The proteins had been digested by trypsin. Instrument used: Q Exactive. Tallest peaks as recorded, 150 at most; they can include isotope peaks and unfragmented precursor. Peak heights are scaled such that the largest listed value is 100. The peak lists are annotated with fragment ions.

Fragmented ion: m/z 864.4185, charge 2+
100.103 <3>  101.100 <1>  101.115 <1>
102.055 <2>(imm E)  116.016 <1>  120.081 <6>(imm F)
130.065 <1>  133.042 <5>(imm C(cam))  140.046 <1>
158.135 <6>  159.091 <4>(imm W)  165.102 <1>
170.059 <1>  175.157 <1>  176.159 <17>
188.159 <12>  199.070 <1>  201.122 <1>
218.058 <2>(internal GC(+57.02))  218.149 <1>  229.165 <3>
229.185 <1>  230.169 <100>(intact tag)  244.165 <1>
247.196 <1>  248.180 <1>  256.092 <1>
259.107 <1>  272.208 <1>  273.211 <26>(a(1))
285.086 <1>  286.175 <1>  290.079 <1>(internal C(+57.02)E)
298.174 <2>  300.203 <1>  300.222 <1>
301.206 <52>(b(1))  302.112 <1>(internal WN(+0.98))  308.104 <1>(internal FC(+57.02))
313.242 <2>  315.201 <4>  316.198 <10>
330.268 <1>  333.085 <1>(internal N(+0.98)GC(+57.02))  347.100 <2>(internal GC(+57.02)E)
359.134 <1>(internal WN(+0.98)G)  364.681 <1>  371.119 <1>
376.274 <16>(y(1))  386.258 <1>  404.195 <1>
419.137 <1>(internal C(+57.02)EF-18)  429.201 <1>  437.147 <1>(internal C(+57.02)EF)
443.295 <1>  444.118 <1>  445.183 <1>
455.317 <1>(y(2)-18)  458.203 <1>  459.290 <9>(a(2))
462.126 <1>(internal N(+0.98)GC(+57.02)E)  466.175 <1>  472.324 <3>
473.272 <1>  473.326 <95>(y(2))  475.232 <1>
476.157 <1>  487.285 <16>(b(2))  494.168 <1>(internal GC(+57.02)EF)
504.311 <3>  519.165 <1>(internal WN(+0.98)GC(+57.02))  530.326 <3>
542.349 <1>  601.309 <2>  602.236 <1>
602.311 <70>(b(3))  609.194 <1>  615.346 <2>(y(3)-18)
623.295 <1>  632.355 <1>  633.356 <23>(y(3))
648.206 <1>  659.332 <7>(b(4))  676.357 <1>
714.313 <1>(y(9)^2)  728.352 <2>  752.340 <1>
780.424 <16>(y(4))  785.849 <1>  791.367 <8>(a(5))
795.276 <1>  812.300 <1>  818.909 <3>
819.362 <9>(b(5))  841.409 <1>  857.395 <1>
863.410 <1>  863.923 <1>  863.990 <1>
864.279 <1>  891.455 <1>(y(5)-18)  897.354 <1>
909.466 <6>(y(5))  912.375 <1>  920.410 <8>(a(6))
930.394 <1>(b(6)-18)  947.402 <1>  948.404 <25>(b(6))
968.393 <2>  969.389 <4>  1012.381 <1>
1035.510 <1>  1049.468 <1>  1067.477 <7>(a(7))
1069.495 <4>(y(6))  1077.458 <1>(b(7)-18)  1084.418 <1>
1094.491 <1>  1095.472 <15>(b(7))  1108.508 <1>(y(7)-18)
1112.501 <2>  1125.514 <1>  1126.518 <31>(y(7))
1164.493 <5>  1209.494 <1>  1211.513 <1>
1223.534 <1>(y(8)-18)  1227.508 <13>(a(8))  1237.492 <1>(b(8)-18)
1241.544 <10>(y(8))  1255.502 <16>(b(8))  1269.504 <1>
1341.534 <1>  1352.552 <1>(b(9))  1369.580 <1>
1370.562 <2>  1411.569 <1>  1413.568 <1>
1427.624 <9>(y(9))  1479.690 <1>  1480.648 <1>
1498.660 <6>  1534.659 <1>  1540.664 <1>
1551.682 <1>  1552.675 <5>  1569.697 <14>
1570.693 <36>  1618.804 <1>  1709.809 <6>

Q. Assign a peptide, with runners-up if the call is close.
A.
#1 (+229.16)-AWN(+0.98)GC(+57.02)EFC(+57.02)PK(+229.16) (confident)

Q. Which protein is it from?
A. Uncharacterized protein (NEMVEDRAFT_v1g112718, A7SBZ0), residues 93 to 102.